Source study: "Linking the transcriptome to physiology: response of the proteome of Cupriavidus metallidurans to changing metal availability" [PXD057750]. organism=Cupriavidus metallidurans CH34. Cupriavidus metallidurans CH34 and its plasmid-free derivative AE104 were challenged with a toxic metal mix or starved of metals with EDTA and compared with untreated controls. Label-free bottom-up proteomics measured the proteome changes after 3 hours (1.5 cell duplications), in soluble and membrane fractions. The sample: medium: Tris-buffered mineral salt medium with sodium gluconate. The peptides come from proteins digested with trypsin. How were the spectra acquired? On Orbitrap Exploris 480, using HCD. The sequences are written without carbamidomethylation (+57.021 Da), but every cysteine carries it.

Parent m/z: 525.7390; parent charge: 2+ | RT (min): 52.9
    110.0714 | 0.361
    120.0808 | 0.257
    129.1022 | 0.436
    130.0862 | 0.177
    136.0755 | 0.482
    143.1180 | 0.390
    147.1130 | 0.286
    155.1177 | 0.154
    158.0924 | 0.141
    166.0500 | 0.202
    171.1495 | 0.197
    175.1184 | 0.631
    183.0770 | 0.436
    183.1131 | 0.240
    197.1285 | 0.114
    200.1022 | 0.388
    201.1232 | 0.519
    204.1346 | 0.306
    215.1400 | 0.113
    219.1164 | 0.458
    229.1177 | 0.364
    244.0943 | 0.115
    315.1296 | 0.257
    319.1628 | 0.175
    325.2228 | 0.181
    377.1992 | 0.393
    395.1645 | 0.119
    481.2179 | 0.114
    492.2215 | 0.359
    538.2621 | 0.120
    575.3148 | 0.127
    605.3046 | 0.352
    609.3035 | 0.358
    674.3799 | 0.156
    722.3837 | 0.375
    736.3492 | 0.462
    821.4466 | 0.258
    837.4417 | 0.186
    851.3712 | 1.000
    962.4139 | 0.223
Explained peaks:
y1-NH3 158.0924
y1 175.1184
b2-NH3 183.0770
b2 200.1022
b3 315.1296
y3 377.1992
y8-H2O++ 481.2179
y4 492.2215
y5 605.3046
y6 736.3492
y7 851.3712
Candidate sequences:
1. AQDMLDAMR [99%]
Formula: C41H71N13O15S2; Theoretical neutral mass: 1049.4634 Da; Mass error: +0.0 ppm